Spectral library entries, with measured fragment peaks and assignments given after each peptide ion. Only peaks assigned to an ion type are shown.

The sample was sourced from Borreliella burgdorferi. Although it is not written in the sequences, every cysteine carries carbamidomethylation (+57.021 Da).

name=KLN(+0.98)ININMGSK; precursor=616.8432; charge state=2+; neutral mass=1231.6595
Ion m/z    RA         assignment
================================
86.098     28.9       imm(L/I)
101.109    5.7        a1
129.104    100.0      y1-H2O
130.088    8.2        y1-NH3
147.114    12.4       y1
214.193    3.4        a2
224.178    2.3        b2-H2O
225.162    1.9        b2-NH3
234.149    1.7        y2
242.188    3.2        b2
291.170    2.9        y3
357.217    2.5        b3
876.479    9.4        y8
991.498    25.8       y9
1104.580   11.0       y10
How sure: very strong